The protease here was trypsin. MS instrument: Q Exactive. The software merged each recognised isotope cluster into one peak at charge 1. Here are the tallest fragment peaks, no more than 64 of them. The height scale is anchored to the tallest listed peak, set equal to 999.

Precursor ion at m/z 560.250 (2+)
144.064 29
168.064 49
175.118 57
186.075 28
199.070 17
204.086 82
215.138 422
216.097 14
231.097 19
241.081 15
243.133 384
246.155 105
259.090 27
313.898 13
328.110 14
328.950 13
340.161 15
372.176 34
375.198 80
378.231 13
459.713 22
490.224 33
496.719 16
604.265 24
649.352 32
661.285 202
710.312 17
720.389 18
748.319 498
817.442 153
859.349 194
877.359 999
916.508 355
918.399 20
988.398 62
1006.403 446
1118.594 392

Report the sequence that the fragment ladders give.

The precursor m/z of 560.250 at charge 2+ translates to a neutral mass of 1118.485 Da.

y ladder, starting at 19.018 for water plus a proton, read from the C-terminus:
y1 175.118: +156.100 = R
y2 246.155: +71.037 = A
y3 375.198: +129.043 = E
y4 490.224: +115.026 = D
y5 604.265: +114.041 = N
y6 661.285: +57.020 = G
y7 748.319: +87.034 = S
y8 877.359: +129.040 = E
y9 1006.403: +129.044 = E
Last y ion to whole peptide (MH+): 113.09 = L/I

The b ladder begins at 1.007 (a proton) and is read from the N-terminus:
b2 243.133: +242.126 = a gap consistent with E + L/I, or K + N
b3 372.176: +129.043 = E

The sequence assigned to this spectrum is IEESGNDEAR, and its computed mass is 1118.484 Da. The steps do not tell L from I, so the letters chosen there are not shown by the ladders.

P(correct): 99%
Matched peaks: 175.118 y1; 215.138 a2; 231.097 int(EE-CO); 241.081 int(EE-H2O); 243.133 b2; 246.155 y2; 259.090 int(EE); 372.176 b3; 375.198 y3; 490.224 y4; 604.265 y5; 661.285 y6; 748.319 y7; 859.349 y8-H2O; 877.359 y8; 988.398 y9-H2O; 1006.403 y9